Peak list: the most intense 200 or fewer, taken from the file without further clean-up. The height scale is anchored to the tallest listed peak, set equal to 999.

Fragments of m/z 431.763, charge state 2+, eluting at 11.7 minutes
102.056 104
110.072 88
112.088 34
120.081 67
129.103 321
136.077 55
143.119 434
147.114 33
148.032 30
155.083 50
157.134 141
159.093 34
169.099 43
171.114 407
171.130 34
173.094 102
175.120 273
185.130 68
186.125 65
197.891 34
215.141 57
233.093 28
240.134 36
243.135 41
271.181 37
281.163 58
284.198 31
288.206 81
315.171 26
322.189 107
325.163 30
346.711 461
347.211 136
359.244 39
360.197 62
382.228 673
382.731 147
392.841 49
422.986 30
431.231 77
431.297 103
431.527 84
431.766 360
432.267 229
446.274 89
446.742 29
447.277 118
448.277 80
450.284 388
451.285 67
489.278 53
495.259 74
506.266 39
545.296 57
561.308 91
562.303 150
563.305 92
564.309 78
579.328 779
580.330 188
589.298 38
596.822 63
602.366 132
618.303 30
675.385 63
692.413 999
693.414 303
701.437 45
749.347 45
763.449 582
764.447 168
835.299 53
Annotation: y5 = 692.413 | y4 = 579.328 | y6++ = 382.228 | y6 = 763.449 | y5++ = 346.711 | a2 = 143.119 | b2 = 171.114 | y3 = 450.284 | precursor++ = 431.766 | y5 M+1 = 693.414 | y1 = 175.120 | precursor++ M+1 = 432.267 | y4 M+1 = 580.330 | y6 M+1 = 764.447 | y4-NH3 = 562.303 | y6++ M+1 = 382.731 | int(AL-CO) = 157.134 | y5++ M+1 = 347.211 | y2 = 322.189 | imm E = 102.056 | y4-NH3 M+1 = 563.305 | int(AL) = 185.130 | imm F = 120.081 | y3 M+1 = 451.285 | y5-NH3 = 675.385 | y4-H2O++ = 281.163 | int(LE-CO) = 215.141 | int(LE) = 243.135 | imm R-NH3 = 112.088 | b3 = 284.198
Proposed sequence: VALEKFR
Probability correct: 0.99
Alternative assignments: none in contention
Modifications: none
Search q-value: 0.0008
Taxon: Acididesulfobacillus acetoxydans
Residues whose order the peaks leave open: none

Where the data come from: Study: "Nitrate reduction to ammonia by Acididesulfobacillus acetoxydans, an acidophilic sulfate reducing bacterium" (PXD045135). The sample was obtained from Acididesulfobacillus acetoxydans. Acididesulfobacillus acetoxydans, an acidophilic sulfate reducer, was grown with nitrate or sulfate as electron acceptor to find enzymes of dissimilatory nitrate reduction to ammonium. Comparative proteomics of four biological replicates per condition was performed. Sample conditions: strain: DSM 29876; material: cells; medium: anoxic basal medium with glycerol and yeast extract; time: mid-exponential phase; treatment: nitrate as electron acceptor (20 mM nitrate). Digest: trypsin. Setup: Orbitrap Exploris 480, HCD.